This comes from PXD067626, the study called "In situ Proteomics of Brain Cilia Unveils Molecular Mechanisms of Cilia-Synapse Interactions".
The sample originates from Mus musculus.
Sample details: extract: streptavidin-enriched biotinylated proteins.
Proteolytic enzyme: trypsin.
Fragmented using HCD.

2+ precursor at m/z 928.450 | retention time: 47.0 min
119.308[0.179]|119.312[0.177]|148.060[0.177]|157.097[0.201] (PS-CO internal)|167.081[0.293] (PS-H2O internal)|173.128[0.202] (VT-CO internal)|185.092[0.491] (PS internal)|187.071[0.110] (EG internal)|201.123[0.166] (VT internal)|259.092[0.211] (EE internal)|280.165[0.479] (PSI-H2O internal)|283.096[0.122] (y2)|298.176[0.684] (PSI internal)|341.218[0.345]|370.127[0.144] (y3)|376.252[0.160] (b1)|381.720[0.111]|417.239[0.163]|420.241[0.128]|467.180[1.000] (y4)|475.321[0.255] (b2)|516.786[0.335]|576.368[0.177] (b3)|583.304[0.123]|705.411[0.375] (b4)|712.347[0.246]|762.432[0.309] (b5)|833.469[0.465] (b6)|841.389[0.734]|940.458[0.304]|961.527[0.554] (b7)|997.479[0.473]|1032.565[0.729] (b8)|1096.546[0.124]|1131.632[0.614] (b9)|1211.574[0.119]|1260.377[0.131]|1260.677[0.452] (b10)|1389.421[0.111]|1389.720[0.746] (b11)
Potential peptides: {"[TMTpro]-AVTEGAQAVEEPSIC[Trioxidation]": "fair"}
Neutral mass: 1854.885 Da